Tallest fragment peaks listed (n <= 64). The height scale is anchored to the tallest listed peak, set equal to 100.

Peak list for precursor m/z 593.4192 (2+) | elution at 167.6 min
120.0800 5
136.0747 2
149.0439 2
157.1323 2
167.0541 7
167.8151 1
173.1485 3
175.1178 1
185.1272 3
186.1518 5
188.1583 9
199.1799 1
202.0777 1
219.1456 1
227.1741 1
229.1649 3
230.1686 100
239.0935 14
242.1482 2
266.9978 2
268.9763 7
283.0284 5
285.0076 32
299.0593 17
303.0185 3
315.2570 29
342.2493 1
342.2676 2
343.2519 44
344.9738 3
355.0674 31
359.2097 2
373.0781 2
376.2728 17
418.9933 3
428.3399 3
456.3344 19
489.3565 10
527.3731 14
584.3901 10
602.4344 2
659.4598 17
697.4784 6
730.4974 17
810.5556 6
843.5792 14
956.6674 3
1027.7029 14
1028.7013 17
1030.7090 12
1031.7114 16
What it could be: {"[TMT6plex]-LLAGILK[TMT6plex]": "50%", "[TMT6plex]-LLAGLLK[TMT6plex]": "50%"}
Observed mass: 1184.824 Da
Matched peaks (top candidate): 376.2728 is y1; 489.3565 is y2; 602.4344 is y3; 659.4598 is y4; 730.4974 is y5; 843.5792 is y6; 343.2519 is b1; 456.3344 is b2; 527.3731 is b3; 584.3901 is b4; 697.4784 is b5; 810.5556 is b6; 315.2570 is a1; 428.3399 is a2; 242.1482 is int. LAG; 230.1686 is whole tag

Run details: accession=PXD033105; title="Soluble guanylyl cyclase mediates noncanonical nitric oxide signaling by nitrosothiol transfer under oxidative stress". Organisms in this study: Mus musculus and Rattus norvegicus. The sample was digested using trypsin. Instrument used: Q Exactive HF.